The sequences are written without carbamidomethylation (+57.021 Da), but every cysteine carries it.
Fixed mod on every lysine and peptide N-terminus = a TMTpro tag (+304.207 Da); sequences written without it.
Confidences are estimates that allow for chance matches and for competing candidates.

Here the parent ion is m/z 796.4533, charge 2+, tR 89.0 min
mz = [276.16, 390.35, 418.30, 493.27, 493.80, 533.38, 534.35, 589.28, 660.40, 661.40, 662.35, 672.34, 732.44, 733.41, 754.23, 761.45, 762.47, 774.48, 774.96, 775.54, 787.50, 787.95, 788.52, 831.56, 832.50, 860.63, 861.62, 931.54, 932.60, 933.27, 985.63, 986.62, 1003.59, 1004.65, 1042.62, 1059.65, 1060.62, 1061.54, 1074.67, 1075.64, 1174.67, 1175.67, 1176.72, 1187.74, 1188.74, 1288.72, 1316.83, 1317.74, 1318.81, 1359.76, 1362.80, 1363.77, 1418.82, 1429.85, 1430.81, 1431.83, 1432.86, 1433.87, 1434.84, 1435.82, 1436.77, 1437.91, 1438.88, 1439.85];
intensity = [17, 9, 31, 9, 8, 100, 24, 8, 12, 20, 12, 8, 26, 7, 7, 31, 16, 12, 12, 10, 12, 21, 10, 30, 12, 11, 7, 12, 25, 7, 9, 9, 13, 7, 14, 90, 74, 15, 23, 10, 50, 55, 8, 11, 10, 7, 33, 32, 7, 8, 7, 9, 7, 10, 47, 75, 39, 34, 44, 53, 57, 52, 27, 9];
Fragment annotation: y2 276.16, a1 390.35, b1 418.30, b2 533.38, b2 iso1 534.35, y5 589.28, y6 660.40, b3 661.40, b4 732.44, b4 iso1 733.41, y7 761.45, y7 iso1 762.47, precursor-H2O++ 787.50, b5 831.56, b5 iso1 832.50, y8 860.63, y8 iso1 861.62, y9 931.54, b6 932.60, b7-H2O 985.63, b7 1003.59, b7 iso1 1004.65, y10-NH3 1042.62, y10 1059.65, y10 iso1 1060.62, b8 1074.67, b8 iso1 1075.64, y11 1174.67, b9 1187.74, b9 iso1 1188.74, a10 1288.72, b10 1316.83, b10 iso1 1317.74
Sequence: IDQAVTAALETR [99%]
Mods: only the fixed ones; Chemical formula: C62[13C]7H119N17[15N]2O23; Bonds covered: 10 of 11; Measured neutral mass: 1590.892 Da

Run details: Source species: Macaca mulatta. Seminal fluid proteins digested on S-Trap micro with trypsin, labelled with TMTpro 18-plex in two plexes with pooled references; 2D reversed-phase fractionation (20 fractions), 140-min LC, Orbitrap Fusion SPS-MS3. The peptides result from digestion with trypsin. The spectra were recorded on Orbitrap Fusion. Fragment masses are of low resolution, good to about 0.5 m/z.